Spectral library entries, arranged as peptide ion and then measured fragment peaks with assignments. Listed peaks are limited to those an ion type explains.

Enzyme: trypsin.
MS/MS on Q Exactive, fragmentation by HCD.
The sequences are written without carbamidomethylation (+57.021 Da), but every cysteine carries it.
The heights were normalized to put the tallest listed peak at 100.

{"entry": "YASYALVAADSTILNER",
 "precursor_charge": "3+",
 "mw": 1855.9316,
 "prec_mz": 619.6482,
 "mzs": [136.08, 143.08, 175.12, 185.13, 185.16, 207.11, 213.16, 215.14, 235.11, 258.11, 304.13, 322.14, 393.17, 408.21, 418.20, 435.22, 531.29, 556.24, 644.37, 651.31, 669.32, 745.42, 750.38, 768.39, 832.45, 839.42, 947.47, 1018.51, 1071.54, 1089.55],
 "intensities": [44, 10, 16, 8, 37, 30, 84, 16, 25, 13, 11, 23, 8, 30, 38, 8, 100, 8, 50, 15, 21, 34, 10, 12, 35, 7, 40, 23, 9, 24],
 "annotation": ["Y immonium", "int AA", "y1", "int AL", "int LV-28", "a2", "int LV", "int TI", "b2", "int AAD", "b3-18", "b3", "int ASYA", "y7-17^2", "y3", "int SYAL", "y4", "b5", "y5", "b6-18", "b6", "y6", "b7-18", "b7", "y7", "b8", "y8", "y9", "y10-18", "y10"]}
Estimated confidence: very high

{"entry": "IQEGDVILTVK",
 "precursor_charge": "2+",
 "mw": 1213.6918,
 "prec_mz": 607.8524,
 "mzs": [84.04, 84.08, 86.10, 101.07, 102.05, 129.10, 130.09, 147.11, 187.14, 197.13, 199.18, 201.12, 214.15, 215.14, 225.12, 227.17, 230.11, 242.15, 246.18, 258.11, 347.23, 371.19, 460.31, 542.30, 573.39, 599.34, 625.28, 672.46, 844.51, 955.54, 973.55, 1084.58, 1101.62],
 "intensities": [5, 5, 100, 4, 4, 7, 4, 8, 3, 2, 6, 3, 3, 2, 12, 3, 2, 29, 3, 5, 9, 4, 10, 20, 7, 3, 2, 5, 12, 3, 39, 9, 2],
 "annotation": ["E-18 immonium", "K-17 immonium", "L/I immonium", "Q immonium", "E immonium", "y1-18", "y1-17", "y1", "int LT-28", "int LT-18", "int IL-28", "int TV", "a2", "int LT", "b2-17", "int IL", "int QE-28", "b2", "y2", "int QE", "y3", "b3", "y4", "y10-18^2", "y5", "p-17^2", "b6-17", "y6", "y8", "y9-18", "y9", "y10-17", "y10"]}
Estimated confidence: very high

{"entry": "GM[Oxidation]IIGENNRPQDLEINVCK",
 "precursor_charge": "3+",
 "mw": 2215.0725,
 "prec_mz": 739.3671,
 "mzs": [205.06, 290.15, 301.11, 307.14, 318.15, 341.14, 520.25, 686.35, 718.03, 864.92, 884.92, 893.43, 949.97, 1006.51],
 "intensities": [61, 7, 13, 14, 38, 8, 6, 17, 9, 10, 6, 100, 62, 32],
 "annotation": ["b2", "a3", "int GEN", "y2", "b3", "int PQD", "y4", "y11^2", "p-64^3", "y14^2", "y15-17^2", "y15^2", "y16^2", "y17^2"]}
Estimated confidence: very high

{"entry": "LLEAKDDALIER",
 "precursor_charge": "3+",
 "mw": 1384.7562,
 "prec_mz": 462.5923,
 "mzs": [175.12, 199.18, 227.17, 304.16, 417.24, 480.26, 515.78, 530.33, 571.29, 580.30, 601.36, 636.84, 716.39, 831.42, 856.44, 959.50],
 "intensities": [61, 100, 29, 23, 50, 58, 46, 25, 97, 42, 23, 46, 26, 62, 14, 13],
 "annotation": ["y1", "a2", "b2", "y2", "y3", "y8^2", "y9^2", "y4", "y10-18^2", "y10^2", "y5", "y11^2", "y6", "y7", "b8", "y8"]}
Estimated confidence: very high

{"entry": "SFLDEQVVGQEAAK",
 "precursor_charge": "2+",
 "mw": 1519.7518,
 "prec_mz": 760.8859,
 "mzs": [120.08, 129.10, 130.09, 147.11, 201.12, 207.11, 218.15, 228.13, 229.12, 235.11, 258.11, 285.15, 289.18, 348.19, 373.14, 418.23, 463.22, 472.20, 585.30, 603.31, 702.38, 720.32, 801.45, 819.38, 912.47, 929.50, 1058.55, 1173.57, 1286.66],
 "intensities": [36, 28, 12, 24, 20, 81, 12, 16, 18, 100, 15, 11, 12, 12, 11, 16, 14, 15, 13, 85, 81, 14, 47, 18, 15, 34, 23, 47, 19],
 "annotation": ["F immonium", "y1-18", "y1-17", "y1", "y2-17", "a2", "y2", "int QV", "int LD", "b2", "int EQ", "int VGQ", "y3", "b3", "int DEQ", "y4", "b4", "int DEQV", "y6-18", "y6", "y7", "b6", "y8", "b7", "y9-17", "y9", "y10", "y11", "y12"]}
Estimated confidence: high